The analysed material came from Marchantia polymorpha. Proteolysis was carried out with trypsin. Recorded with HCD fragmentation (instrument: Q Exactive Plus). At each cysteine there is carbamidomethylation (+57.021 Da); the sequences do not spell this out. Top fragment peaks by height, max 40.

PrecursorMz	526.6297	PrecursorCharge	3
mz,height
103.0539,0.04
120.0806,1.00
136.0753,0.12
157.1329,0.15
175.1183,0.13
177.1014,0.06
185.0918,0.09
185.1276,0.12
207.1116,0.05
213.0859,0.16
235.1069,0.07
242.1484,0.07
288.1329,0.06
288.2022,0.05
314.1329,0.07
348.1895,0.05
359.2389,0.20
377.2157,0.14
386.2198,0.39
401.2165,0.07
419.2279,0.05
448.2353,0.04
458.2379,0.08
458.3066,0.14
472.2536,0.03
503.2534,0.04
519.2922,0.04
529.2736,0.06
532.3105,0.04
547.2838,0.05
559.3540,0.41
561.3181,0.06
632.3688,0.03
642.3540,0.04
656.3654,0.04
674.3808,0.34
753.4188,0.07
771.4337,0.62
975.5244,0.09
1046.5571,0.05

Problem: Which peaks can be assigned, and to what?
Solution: y1 +R (175.1183), y2 +L (288.2022), y3 +A (359.2389), y4 +V (458.3066), y5 +T (559.3540), y6 +D (674.3808), y7 +P (771.4337), y7(2+) (386.2198), y9 +GF (975.5244), y10 +A (1046.5571), b2 +IA (185.1276), b4 +SF (419.2279), b5 +L (532.3105), y6-H2O (656.3654), y7-H2O (753.4188), y7-H2O(2+) (377.2157), b4-H2O (401.2165), b7-H2O (642.3540), a2 (157.1329), internal-PD-CO (185.0918), internal-SF-CO (207.1116), internal-PD (213.0859), internal-SF (235.1069), internal-LAG (242.1484), internal-PDT (314.1329), internal-SFL (348.1895), imm(F) (120.0806)

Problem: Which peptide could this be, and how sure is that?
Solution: {"IASFLAGFPDTVALR": "99%"}